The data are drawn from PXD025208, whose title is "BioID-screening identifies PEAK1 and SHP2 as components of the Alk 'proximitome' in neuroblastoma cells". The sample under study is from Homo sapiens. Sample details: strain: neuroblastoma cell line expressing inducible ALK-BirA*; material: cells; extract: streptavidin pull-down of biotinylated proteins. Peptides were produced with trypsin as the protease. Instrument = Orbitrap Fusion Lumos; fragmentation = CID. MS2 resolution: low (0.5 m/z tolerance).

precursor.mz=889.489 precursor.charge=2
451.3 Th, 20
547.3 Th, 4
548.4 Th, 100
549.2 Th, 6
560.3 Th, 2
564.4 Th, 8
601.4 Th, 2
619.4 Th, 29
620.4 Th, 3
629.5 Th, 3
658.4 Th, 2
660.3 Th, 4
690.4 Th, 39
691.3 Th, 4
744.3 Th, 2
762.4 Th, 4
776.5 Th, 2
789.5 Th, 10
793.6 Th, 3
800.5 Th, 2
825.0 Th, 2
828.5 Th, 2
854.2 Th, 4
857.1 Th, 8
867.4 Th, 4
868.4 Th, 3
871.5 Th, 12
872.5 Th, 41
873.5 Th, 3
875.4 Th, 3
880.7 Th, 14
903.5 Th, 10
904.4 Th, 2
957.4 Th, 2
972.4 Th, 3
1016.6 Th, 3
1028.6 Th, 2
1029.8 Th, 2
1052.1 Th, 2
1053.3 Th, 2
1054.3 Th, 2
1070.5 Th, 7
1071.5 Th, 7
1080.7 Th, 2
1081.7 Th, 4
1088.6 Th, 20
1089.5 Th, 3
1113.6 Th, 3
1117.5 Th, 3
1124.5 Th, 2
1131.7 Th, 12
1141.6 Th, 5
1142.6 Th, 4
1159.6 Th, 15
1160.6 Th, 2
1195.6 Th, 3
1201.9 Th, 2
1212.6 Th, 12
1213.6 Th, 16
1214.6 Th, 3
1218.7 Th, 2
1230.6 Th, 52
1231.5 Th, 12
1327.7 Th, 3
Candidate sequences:
1. ISMSEVDLNVAAPK[+304.2071], 99%
Mods: a TMTpro tag on K14
Chemical formula: C71[13C]7H133N17[15N]2O25S
Backbone bonds with an ion: 8 of 13
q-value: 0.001
Measured neutral mass: 1776.963 Da
Peaks accounted for: 451.3 y(1), 548.4 y(2), 549.2 y(2) isotope, 619.4 y(3), 620.4 y(3) isotope, 690.4 y(4), 691.3 y(4) isotope, 744.3 b(7)-H2O, 762.4 b(7), 789.5 y(5), 875.4 b(8), 880.7 p-H2O²⁺, 903.5 y(6), 904.4 y(6) isotope, 972.4 b(9)-NH3, 1016.6 y(7), 1070.5 b(10)-H2O, 1088.6 b(10), 1089.5 b(10) isotope, 1113.6 y(8)-H2O, 1131.7 y(8), 1141.6 b(11)-H2O, 1159.6 b(11), 1160.6 b(11) isotope, 1212.6 b(12)-H2O, 1213.6 b(12)-NH3, 1214.6 b(12)-NH3 isotope, 1230.6 b(12) or y(9), 1327.7 b(13)